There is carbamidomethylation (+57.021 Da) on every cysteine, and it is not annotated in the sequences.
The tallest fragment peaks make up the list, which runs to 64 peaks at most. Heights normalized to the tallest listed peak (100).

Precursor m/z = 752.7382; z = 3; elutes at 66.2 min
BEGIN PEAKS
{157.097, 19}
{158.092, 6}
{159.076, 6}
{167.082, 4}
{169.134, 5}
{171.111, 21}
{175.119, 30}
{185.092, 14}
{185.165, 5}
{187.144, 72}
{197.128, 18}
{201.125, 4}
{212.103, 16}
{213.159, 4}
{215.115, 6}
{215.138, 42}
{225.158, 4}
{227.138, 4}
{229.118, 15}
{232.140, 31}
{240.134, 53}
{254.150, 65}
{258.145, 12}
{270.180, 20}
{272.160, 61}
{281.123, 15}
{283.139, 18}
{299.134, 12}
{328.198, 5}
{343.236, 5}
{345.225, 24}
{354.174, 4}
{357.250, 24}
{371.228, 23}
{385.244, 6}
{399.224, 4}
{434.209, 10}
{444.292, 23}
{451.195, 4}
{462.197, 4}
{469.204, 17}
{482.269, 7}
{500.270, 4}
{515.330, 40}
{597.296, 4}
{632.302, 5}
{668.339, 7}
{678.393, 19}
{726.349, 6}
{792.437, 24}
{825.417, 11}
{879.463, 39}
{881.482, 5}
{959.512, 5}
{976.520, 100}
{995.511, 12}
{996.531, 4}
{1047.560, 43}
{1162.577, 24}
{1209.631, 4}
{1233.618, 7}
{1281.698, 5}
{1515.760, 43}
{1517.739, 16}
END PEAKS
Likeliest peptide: ITGLVEKPNAADAPSNYAVIGR
Confidence: secure, 99%
Error: +0.8 ppm; Matched intensity: 90%; Cleavages seen: 16 of 21; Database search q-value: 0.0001; Measured neutral mass: 2255.193 Da; Order not shown by the fragments: I1-T2, V5-K7, P8-A10
Fragment annotation:
* 157.097 = internal PS-CO
* 158.092 = y1-NH3
* 159.076 = internal TG
* 167.082 = internal PS-H2O
* 171.111 = internal GL
* 175.119 = y1
* 185.092 = internal PS
* 185.165 = internal LV-CO
* 187.144 = a2
* 197.128 = b2-H2O
* 201.125 = internal VE-CO
* 212.103 = internal PN
* 213.159 = internal LV
* 215.115 = y2-NH3
* 215.138 = b2
* 229.118 = internal VE
* 232.140 = y2
* 240.134 = internal EK-H2O
* 254.150 = b3-H2O
* 258.145 = internal EK
* 270.180 = internal GLV
* 272.160 = b3
* 281.123 = internal PSN-H2O
* 283.139 = internal PNA
* 299.134 = internal PSN
* 328.198 = y3-NH3
* 345.225 = y3
* 354.174 = internal PNAA
* 357.250 = a4
* 371.228 = b7++
* 385.244 = b4
* 399.224 = internal GLVE
* 444.292 = y4
* 462.197 = internal PSNY
* 469.204 = internal PNAAD
* 515.330 = y5
* 632.302 = internal PSNYAV
* 678.393 = y6
* 792.437 = y7
* 879.463 = y8
* 976.520 = y9
* 1047.560 = y10
* 1162.577 = y11
* 1209.631 = b12
* 1233.618 = y12
* 1515.760 = y15

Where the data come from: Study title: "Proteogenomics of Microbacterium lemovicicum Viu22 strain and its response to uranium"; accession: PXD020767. Sample species: Microbacterium sp. LEw-1055. Sample details: strain: Viu22. The enzyme used for digestion was trypsin. The experiment used Q Exactive HF as its mass spectrometer.